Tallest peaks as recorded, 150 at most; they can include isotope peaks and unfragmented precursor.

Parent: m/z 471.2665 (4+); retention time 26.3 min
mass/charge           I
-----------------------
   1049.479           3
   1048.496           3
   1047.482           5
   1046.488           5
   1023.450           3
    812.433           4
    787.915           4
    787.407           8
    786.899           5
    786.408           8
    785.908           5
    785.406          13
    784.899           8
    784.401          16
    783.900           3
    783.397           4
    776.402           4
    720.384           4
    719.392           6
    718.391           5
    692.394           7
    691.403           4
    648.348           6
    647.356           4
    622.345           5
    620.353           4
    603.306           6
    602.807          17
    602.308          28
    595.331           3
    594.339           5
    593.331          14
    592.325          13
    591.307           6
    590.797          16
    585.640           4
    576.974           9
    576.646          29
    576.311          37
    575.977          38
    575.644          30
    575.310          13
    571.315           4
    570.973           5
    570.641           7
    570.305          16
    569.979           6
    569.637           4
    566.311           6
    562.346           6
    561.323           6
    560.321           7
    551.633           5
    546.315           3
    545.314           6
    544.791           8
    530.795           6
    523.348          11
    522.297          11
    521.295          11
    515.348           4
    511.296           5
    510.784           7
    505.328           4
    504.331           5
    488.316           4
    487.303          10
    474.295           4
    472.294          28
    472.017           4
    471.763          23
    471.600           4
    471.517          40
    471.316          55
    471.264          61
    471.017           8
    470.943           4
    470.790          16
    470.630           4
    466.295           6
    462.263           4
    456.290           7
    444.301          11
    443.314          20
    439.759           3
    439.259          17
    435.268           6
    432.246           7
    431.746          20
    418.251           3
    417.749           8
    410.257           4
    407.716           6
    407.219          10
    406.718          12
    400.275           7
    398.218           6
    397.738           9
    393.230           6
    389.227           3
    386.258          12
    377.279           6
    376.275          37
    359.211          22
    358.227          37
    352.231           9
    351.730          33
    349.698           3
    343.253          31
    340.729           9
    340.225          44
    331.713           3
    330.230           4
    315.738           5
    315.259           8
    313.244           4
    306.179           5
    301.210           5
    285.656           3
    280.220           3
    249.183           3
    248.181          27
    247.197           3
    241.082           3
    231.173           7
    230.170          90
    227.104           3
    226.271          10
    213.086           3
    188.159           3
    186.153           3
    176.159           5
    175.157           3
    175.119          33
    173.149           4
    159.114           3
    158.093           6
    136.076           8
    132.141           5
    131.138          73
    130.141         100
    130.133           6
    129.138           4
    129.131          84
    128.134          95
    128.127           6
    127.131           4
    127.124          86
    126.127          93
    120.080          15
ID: [+229.1629]-K[+229.1629]DC[+57.0215]PEDFK[+229.1629]R
Reliability: secure, 99%
Alternatives: n/a
PTMs: a TMT 6/10/11-plex tag on the N-terminus, a TMT 6/10/11-plex tag on K1, carbamidomethylation on C3 and a TMT 6/10/11-plex tag on K8
Mass error: -1.0 ppm
Cleavages seen: 6 of 8
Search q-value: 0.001
Protein: Terminal uridylyltransferase 7 (TUT7, Q5VYS8)
Residues: 976-984
Order taken from the database: K1-D2, F7-K8
Explained peaks: reporter 130.141, reporter 128.134, reporter 126.127, cleaved tag 230.170, reporter 127.124, reporter 129.131, reporter 131.138, prec++++ 471.264, y3++ 340.225, prec++++ isotope 471.517, y1 175.119, b2++ 351.730, b6++ 602.308, prec++++ 2nd isotope 471.763, b3++ 431.746, b6++ isotope 602.807, y7++ 590.797, immonium F 120.080, y3++ isotope 340.729, y4++ 397.738, b2++ isotope 352.231, b5++ 544.791, y6++ 510.784, cleaved tag isotope 231.173, b3++ isotope 432.246, reporter 128.127, b6++ 2nd isotope 603.306, reporter 130.133, b8+++ 569.979, y1-NH3 158.093, reporter isotope 132.141, reporter 129.138, prec++++ 3rd isotope 472.017, y2-NH3 515.348, reporter 127.131, y5++ 462.263, y4-NH3++ 389.227, y3-NH3++ 331.713

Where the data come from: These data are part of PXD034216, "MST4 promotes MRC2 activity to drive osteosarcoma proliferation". The specimen is from Homo sapiens. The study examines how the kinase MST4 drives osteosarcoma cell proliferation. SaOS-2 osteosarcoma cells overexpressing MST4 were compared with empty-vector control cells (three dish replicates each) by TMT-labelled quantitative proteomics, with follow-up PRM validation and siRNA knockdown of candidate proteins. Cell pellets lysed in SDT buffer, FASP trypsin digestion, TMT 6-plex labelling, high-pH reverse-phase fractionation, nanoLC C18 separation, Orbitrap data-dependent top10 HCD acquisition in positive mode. Sample details: strain: SaOS-2; material: osteosarcoma cells; tmt mix: MST4 overexpression and empty vector control, three replicates each. Cleaved with trypsin. Peptides were fragmented with HCD and the spectra were recorded on Orbitrap Fusion.